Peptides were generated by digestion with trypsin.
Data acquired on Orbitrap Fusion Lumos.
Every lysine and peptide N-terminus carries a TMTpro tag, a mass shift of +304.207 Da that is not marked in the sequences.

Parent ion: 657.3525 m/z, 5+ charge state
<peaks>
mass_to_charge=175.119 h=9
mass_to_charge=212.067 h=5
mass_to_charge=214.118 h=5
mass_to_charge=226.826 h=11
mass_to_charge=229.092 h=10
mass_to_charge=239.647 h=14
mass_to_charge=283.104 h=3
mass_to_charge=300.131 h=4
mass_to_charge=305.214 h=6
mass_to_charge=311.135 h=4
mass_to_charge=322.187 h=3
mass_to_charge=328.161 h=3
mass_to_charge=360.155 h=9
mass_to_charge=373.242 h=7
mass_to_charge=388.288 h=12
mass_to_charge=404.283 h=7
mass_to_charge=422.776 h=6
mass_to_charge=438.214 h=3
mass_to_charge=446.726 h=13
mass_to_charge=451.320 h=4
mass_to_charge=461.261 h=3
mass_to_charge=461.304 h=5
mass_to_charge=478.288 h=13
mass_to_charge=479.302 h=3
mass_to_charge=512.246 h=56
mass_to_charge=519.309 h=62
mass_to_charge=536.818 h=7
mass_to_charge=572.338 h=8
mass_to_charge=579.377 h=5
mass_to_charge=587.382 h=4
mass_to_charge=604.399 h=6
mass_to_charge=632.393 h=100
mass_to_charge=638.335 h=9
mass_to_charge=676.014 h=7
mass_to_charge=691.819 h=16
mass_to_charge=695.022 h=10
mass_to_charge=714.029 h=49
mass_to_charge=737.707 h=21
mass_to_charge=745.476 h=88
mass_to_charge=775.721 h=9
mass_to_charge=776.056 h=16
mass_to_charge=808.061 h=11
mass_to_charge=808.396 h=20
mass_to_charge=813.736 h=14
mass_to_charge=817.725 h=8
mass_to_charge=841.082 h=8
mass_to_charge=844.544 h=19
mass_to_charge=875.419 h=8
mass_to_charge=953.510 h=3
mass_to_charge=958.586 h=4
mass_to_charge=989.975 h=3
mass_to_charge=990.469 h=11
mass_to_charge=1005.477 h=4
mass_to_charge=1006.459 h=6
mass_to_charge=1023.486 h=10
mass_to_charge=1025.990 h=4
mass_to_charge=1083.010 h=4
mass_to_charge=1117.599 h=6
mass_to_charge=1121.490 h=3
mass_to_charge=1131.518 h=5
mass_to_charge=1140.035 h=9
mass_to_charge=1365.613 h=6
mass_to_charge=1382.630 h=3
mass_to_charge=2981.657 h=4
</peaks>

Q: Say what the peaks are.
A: [(632.393, "b3+"), (745.476, "b4+"), (519.309, "b2+"), (512.246, "y8++"), (714.029, "y17+++"), (737.707, "y18+++"), (844.544, "b5+"), (691.819, "y11++"), (776.056, "y19+++ M+1"), (813.736, "y20+++"), (239.647, "y3++"), (478.288, "y3+"), (446.726, "y7++"), (229.092, "int. NN"), (695.022, "y16+++"), (1023.486, "y8+"), (175.119, "y1+"), (360.155, "int. PFD"), (775.721, "y19+++"), (875.419, "y7-NH3+"), (404.283, "b1+"), (676.014, "y15+++"), (1006.459, "y8-NH3+"), (305.214, "tag ion"), (1365.613, "y11-NH3+"), (604.399, "a3+"), (214.118, "int. VN"), (1005.477, "y8-H2O+"), (587.382, "int. GPK"), (958.586, "b6+"), (300.131, "int. NNA"), (1121.490, "y9-NH3+"), (1382.630, "y11+"), (328.161, "int. VNN"), (461.261, "y3-NH3+"), (438.214, "y7-NH3++")]

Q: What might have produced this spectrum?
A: VDILVNNAGGGGPKPFDMPMADFRR
Confidence: firm

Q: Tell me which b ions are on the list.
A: b1, b2, b3, b4, b5 and b6.

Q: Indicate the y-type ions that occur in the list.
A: y1, y3, y7, y8, y11, y15, y16, y17, y18, y19 and y20.

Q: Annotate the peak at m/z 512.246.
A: That's y8++ at m/z 512.246, in other words the last 8 residues (MPMADFRR), charge 2+.

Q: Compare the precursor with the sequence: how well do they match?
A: Error -1.1 ppm vs. calculated m/z 657.3532.